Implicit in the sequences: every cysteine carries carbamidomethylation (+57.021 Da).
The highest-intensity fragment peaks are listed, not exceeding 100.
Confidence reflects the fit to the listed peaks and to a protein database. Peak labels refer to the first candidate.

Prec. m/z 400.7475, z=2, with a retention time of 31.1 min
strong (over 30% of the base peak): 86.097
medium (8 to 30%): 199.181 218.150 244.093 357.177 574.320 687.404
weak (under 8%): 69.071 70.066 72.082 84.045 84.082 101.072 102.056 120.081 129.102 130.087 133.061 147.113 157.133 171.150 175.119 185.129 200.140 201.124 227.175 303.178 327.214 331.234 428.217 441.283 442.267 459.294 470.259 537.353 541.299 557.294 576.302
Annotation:
147.113  y1
218.150  y2
331.234  y3
459.294  y4
574.320  y5
687.404  y6
227.175  b2
470.259  b4
129.102  y1-18
130.087  y1-17
200.140  y2-18
201.124  y2-17
441.283  y4-18
442.267  y4-17
557.294  y5-17
199.181  a2
157.133  int(LA-28)
185.129  int(LA)
244.093  int(DQ)
357.177  int(LDQ)
428.217  int(DQLA)
84.045  imm. Q-17
84.082  imm. K-17
86.097  imm. L/I
101.072  imm. Q
Proposed sequence: ILDQLAK
P(correct): 0.65
Alternatives: LLDQIAK, 0.35
These differ only by I and L, which have the same mass.
Observed mass: 799.480 Da

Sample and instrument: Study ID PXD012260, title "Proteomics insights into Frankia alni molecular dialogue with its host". The sample was obtained from Frankia alni ACN14a. Sample details: strain: ACN14a. Protein digestion was performed with trypsin. Mass spectrometer used: Q Exactive.